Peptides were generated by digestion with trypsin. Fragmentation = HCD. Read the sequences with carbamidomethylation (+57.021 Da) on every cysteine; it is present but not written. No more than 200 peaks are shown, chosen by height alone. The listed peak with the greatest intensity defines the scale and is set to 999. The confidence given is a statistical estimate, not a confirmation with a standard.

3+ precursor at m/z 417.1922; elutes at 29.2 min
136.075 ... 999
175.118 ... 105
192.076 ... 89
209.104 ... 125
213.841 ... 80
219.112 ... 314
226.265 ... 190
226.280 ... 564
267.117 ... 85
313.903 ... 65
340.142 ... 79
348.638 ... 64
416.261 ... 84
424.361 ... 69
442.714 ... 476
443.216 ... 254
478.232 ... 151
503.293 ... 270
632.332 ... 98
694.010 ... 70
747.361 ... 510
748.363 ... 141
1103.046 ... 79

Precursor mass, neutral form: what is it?
1248.555 Da, calculated as (m/z − 1.00728) × 3.

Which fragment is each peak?
m/z 136.075: Imm-Y
m/z 175.118: y1
m/z 209.104: internal AH
m/z 267.117: a2
m/z 340.142: internal MAH
m/z 442.714: y8^2
m/z 443.216: y8^2 iso1
m/z 478.232: y9^2
m/z 503.293: y5
m/z 632.332: y6
m/z 747.361: y7
m/z 748.363: y7 iso1

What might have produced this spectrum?
YMAHDESGALR (near certain)

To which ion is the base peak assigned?
The peak at m/z 136.075 is the ion Imm-Y, which here means the immonium ion of tyrosine.

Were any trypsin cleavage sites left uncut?
Missed cleavages: none.

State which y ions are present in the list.
y1, y5, y6, y7, y8 and y9.

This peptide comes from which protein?
Small ribosomal subunit protein uS17c (CHLRE_02g118950v5, A8JGS2, Chlamydomonas reinhardtii), residues 66 to 76.